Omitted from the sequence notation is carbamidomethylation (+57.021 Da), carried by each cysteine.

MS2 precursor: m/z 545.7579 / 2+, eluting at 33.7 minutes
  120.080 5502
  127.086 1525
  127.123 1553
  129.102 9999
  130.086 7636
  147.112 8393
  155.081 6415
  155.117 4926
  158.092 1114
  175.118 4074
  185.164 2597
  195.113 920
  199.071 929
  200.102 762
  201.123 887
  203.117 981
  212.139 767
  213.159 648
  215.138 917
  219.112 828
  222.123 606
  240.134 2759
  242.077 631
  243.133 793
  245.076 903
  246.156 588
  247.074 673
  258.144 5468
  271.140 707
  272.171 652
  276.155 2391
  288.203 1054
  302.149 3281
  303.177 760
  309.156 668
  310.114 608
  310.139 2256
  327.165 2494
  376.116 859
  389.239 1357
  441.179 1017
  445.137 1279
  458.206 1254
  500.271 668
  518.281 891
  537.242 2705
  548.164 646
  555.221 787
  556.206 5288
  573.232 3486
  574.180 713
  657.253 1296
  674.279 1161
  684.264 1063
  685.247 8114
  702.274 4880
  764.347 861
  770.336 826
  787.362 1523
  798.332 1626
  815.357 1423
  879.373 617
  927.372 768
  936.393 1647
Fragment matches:
mz,ion
147.112,y1
276.155,y2
389.239,y3
518.281,y4
764.347,y6
879.373,y7
936.393,y8
155.117,b1
212.139,b2
327.165,b3
458.206,b4
573.232,b5
702.274,b6
815.357,b7
129.102,y1-H2O
130.086,y1-NH3
258.144,y2-H2O
500.271,y4-H2O
195.113,b2-NH3
309.156,b3-H2O
310.139,b3-NH3
441.179,b4-NH3
555.221,b5-H2O
556.206,b5-NH3
684.264,b6-H2O
685.247,b6-NH3
798.332,b7-NH3
927.372,b8-NH3
127.123,a1
674.279,a6
787.362,a7
537.242,parent-NH3^2
215.138,int EL-CO
243.133,int EL
245.076,int DE
247.074,int DM
376.116,int MDE
Putative peptide: (+26)-KGDMDELEK [good]
Modifications: an acetaldehyde adduct on the N-terminus | Calculated monoisotopic mass: 1089.5012 Da | Error: +0.0 ppm | Protein match: Structural maintenance of chromosomes protein 1A (SMC1A, Q14683) | Protein positions: 330-338 | Protein's organism: Homo sapiens | Neutral mass: 1089.501 Da | Stretches of unproven order: none

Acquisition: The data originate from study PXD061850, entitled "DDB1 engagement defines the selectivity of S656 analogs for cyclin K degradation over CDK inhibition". The origin of the sample is Homo sapiens. Conditions of this sample: strain: OCI-AML5; material: cells. Proteolytic enzyme: trypsin. Run on Q Exactive HF, fragmented with HCD.